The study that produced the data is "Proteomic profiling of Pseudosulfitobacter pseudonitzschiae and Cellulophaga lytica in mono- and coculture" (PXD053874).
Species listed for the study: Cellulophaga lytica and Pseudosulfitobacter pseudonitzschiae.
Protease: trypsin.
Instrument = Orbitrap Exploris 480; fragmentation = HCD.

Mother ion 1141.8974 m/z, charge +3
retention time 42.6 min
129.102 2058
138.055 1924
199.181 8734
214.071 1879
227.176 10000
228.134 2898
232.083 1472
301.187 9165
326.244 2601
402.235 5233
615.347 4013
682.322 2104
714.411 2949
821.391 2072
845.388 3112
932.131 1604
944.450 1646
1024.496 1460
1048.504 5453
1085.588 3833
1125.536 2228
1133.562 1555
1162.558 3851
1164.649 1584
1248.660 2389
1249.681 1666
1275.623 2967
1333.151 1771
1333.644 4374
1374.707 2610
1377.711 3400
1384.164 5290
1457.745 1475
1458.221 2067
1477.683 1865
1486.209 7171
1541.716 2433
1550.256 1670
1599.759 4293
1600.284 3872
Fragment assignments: 301.187 is y3; 402.235 is y4; 615.347 is y7; 714.411 is y8; 1085.588 is y12; 1248.660 is y13; 1377.711 is y14; 227.176 is b2; 326.244 is b3; 129.102 is y1-H2O; 199.181 is a2; 228.134 is internal VQ
Peptide call: IIVQGFTGSEGTFHAEQMIEYGTNVVGGVTPGK - 90%
Modifications: none; Calculated mass: 3422.6817 Da; Precursor mass error: -3.3 ppm; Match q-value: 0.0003; From protein: Succinate--CoA ligase [ADP-forming] subunit alpha (sucD, F0RCP9); Location: 11-43; Measured neutral mass: 3422.670 Da; Order not fixed by the main ion series: Q4-I19, G22-V25, G27-V29, P31-K33